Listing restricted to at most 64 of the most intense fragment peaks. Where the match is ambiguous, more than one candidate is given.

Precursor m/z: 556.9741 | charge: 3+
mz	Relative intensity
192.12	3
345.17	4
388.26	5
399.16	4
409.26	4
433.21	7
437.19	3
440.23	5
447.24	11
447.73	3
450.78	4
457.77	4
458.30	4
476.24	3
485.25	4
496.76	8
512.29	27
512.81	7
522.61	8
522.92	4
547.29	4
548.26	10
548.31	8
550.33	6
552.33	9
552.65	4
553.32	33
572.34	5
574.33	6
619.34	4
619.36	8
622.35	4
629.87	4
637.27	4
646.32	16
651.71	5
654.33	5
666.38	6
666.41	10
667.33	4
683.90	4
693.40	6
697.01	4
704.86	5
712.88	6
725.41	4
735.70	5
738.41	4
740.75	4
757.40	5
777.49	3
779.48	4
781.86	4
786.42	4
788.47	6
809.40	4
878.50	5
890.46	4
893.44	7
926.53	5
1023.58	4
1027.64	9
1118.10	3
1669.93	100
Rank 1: VGFEAAAPM[Oxidation]LIIGAHR
Probability: 90%
Runners-up: none
Mods: oxidation on M9 | Theoretical neutral mass: 1667.8817 Da | Share of listed intensity explained: 23% | Cleavages seen: 7 of 15 | Precursor neutral mass: 1667.900 Da
Peak assignments: 433.21 = b4+, 440.23 = y4+, 512.29 = y9++, 553.32 = y5+, 646.32 = b7+, 666.41 = y6+, 779.48 = y7+, 926.53 = y8+, 1023.58 = y9+

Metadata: The digest was prepared with trypsin. MS/MS acquired on timsTOF Pro.